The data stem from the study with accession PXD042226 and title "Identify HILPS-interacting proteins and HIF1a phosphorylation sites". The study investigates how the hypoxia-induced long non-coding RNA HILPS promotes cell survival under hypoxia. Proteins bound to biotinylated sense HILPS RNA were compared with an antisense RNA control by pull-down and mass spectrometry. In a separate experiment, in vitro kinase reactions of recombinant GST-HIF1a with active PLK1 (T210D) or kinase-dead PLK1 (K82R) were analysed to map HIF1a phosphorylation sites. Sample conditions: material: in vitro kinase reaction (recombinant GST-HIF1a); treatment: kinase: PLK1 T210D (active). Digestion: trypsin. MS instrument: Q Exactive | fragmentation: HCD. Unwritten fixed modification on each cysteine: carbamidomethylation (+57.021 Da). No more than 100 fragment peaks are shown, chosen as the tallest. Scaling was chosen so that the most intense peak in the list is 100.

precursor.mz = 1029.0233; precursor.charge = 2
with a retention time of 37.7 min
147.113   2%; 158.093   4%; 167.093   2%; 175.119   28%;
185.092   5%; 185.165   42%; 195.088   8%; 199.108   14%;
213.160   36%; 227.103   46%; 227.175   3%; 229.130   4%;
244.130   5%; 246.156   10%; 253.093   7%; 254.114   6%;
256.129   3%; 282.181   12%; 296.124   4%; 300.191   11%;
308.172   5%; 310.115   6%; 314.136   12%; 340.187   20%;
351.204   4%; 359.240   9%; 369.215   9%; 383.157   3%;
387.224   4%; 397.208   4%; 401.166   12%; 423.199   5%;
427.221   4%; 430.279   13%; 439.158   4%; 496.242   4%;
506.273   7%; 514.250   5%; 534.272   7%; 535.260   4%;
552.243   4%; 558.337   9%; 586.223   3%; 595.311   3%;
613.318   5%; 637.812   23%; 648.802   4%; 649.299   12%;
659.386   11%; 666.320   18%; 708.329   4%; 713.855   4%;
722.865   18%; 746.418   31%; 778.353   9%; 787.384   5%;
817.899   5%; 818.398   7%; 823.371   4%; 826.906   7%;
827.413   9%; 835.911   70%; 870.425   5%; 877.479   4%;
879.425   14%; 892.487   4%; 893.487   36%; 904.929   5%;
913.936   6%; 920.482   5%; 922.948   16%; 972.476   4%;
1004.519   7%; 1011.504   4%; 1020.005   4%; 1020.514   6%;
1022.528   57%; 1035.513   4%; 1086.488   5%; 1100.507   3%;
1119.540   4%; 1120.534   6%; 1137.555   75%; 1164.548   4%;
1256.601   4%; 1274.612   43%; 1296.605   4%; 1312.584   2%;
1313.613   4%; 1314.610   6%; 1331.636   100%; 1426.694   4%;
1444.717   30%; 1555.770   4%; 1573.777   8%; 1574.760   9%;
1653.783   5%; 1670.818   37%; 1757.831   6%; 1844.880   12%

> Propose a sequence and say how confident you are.
LVSSPELGHDEFSTQALAR
Conf.: 99%

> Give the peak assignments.
ion	m/z
y1-NH3	158.093
GH-CO internal	167.093
y1	175.119
SP internal	185.092
a2	185.165
GH internal	195.088
PE-CO internal	199.108
b2	213.160
PE internal	227.103
y2-NH3	229.130
y2	246.156
HD internal	253.093
b3-H2O	282.181
SPE-H2O internal	296.124
b3	300.191
LGH internal	308.172
GHD internal	310.115
SPE internal	314.136
PEL internal	340.187
y3	359.240
b4-H2O	369.215
b4	387.224
PELG internal	397.208
SSPE internal	401.166
LGHD internal	423.199
SPEL internal	427.221
y4	430.279
GHDE internal	439.158
y5	558.337
b6-H2O	595.311
b6	613.318
y11²⁺	637.812
PELGHD internal	649.299
y6	659.386
y12²⁺	666.320
y13-H2O²⁺	713.855
y13²⁺	722.865
y7	746.418
y14²⁺	787.384
y15-H2O²⁺	826.906
y15-H2O²⁺ M+1	827.413
y15²⁺	835.911
y16-H2O²⁺	870.425
y16²⁺	879.425
a9	892.487
y8	893.487
y17-H2O²⁺	913.936
b9	920.482
y17²⁺	922.948
y18²⁺	972.476
y9-H2O	1004.519
precursor-H2O²⁺	1020.005
precursor-NH3²⁺	1020.514
y9	1022.528
b10	1035.513
y10-H2O	1119.540
y10-NH3	1120.534
y10	1137.555
b11	1164.548
y11-H2O	1256.601
y11	1274.612
y12-H2O	1313.613
y12-NH3	1314.610
y12	1331.636
y13-H2O	1426.694
y13	1444.717
y14-H2O	1555.770
y14	1573.777
y15-NH3	1653.783
y15	1670.818
y16	1757.831
y17	1844.880

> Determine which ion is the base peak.
The peak at m/z 1331.636 comes from y12, that is, the last 12 residues (GHDEFSTQALAR), charge 1+.

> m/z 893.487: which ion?
Identity of m/z 893.487: y8 - the last 8 residues (FSTQALAR), charge 1+.